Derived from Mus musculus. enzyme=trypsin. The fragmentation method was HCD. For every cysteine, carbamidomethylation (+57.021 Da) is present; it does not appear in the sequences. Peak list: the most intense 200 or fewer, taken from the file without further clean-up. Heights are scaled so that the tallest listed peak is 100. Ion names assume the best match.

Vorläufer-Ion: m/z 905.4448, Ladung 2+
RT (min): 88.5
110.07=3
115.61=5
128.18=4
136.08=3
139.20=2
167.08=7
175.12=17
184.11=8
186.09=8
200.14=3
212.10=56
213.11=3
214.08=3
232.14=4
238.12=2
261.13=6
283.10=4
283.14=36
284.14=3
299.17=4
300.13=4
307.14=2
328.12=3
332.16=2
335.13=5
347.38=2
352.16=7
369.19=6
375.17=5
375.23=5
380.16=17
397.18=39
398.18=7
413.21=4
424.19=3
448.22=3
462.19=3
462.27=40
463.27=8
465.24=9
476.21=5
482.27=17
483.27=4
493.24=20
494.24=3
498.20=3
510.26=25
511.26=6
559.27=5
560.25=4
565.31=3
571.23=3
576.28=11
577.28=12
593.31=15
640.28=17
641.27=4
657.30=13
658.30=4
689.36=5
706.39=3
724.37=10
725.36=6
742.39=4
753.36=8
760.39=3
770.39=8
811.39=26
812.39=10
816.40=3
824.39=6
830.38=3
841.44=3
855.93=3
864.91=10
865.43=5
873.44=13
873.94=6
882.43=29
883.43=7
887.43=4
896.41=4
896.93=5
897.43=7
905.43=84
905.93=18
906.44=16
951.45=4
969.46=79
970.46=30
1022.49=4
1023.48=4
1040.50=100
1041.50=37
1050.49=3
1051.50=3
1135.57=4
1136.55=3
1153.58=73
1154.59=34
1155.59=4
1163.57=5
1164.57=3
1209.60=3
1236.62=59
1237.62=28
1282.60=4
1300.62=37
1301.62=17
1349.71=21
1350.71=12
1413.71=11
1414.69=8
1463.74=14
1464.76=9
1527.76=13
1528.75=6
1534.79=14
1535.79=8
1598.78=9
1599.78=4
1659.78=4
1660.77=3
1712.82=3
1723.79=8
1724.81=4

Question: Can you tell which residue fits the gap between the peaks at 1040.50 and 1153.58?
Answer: With a residue mass of 113.08, leucine or isoleucine (L/I) matches the gap of 113.08.

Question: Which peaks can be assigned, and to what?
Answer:
ion	m/z
y1	175.12
y3	375.23
y4	462.27
y7	811.39
y8	882.43
y9	969.46
y10	1040.50
y11	1153.58
y12	1300.62
y13	1413.71
y14	1527.76
y15	1598.78
y16	1712.82
b2	212.10
b3	283.14
b4	397.18
b5	510.26
b6	657.30
b7	770.39
y9-H2O	951.45
y10-H2O	1022.49
y11-H2O	1135.57
y12-CH4SO	1236.62
y13-CH4SO	1349.71
y15-CH4SO	1534.79
b4-NH3	380.16
b5-NH3	493.24
b6-CH4SO	593.31
b6-NH3	640.28
b7-CH4SO	706.39
b7-NH3	753.36
b8-NH3	824.39
a2	184.11
a4	369.19
a5	482.27
a7	742.39
prec-CH4SO²⁺	873.44
prec-NH3²⁺	896.93
internal NA	186.09
internal LM[Oxidation]	261.13
internal ANL	299.17
internal NAN	300.13
internal M[Oxidation]LA	332.16
internal NANL	413.21
b2+i	213.11
b3+i	284.14
y4+i	463.27
y7+i	812.39
prec-CH4SO²⁺+i	873.94
y8+i	883.43
prec-NH3²⁺+i	897.43
y9+i	970.46
y10-H2O+i	1023.48
y10+i	1041.50
y11+i	1154.59
y11+2i	1155.59
y12-CH4SO+i	1237.62
y12+i	1301.62
y13-CH4SO+i	1350.71
y14+i	1528.75
y15-CH4SO+i	1535.79
y15+i	1599.78

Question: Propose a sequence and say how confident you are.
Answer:
1. PNANLM[Oxidation]LASASFDSTVR, 99%

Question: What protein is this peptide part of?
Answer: F-box-like/WD repeat-containing protein TBL1XR1 (Tbl1xr1, Q8BHJ5), residues 409 to 425.

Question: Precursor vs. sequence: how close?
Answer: We calculate m/z 905.4436, so the error is +1.3 ppm.

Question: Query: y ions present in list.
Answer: y1, y3, y4, y7, y8, y9, y10, y11, y12, y13, y14, y15 and y16.